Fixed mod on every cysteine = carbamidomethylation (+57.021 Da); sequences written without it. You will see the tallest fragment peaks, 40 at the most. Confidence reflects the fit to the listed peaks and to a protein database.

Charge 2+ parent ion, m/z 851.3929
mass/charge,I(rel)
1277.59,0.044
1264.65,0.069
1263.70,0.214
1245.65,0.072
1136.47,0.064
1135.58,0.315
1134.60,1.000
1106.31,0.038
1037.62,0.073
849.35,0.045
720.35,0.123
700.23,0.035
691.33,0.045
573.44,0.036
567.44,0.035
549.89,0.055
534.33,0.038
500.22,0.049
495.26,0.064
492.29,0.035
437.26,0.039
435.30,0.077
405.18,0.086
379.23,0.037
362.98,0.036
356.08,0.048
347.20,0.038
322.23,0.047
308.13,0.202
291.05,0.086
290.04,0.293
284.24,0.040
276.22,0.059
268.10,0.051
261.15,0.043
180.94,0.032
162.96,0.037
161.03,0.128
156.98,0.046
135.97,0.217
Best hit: YSGMEPSTEGEVIFR
Probability: 0.99
PTMs: none | Precursor error: -0.2 ppm | Bond coverage: 9 of 14 | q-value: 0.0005 | Protein match: Laminin subunit beta-1b precursor (lamb1b, F1REL9) | Order not shown by the fragments: Y1-G3, S7-T8, G10-E11, F14-R15
Peak identities: y10 1134.60, y10 isotope 1135.58, b3-H2O 290.04, y11 1263.70, b3 308.13, y6 720.35, y3 435.30, y9 1037.62, y11-H2O 1245.65, y11 isotope 1264.65, y2 322.23, y7 849.35, y4 534.33

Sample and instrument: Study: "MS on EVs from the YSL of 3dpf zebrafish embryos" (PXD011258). Sample organism: Danio rerio. The protease used was trypsin. These are HCD spectra acquired on LTQ Orbitrap. Fragments were measured at unit resolution, so match them within 0.5 m/z.